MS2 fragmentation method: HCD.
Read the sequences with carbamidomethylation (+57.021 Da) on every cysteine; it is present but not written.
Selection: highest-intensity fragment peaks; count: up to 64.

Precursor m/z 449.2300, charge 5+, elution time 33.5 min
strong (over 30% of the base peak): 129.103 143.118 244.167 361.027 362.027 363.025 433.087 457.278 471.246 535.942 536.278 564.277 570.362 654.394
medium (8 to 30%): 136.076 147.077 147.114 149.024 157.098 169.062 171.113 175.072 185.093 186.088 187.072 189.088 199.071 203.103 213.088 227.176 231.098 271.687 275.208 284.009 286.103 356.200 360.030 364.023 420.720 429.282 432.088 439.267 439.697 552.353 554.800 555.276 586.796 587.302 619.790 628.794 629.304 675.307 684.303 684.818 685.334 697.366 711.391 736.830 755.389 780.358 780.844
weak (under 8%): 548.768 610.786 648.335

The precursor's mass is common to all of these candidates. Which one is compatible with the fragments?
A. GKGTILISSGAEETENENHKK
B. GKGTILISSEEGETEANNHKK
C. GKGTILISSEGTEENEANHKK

Answer: B
Tally of matched b and y ions: 6 for A, 12 for B and 8 for C.

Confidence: strong
Peak annotations: {"y1": 147.11, "y2": 275.21, "y6": 711.39, "y6 2+": 356.20, "y7 2+": 420.72, "y8 2+": 471.25, "y10 2+": 564.28, "y11 2+": 628.79, "y13 2+": 736.83, "y14 2+": 780.36, "b5": 457.28, "b6": 570.36, "y1-H2O": 129.10, "y10-H2O 2+": 555.28, "y11-H2O 2+": 619.79, "y12-H2O 2+": 684.30, "y12-NH3 2+": 684.82, "b5-H2O": 439.27, "b6-H2O": 552.35, "a5": 429.28}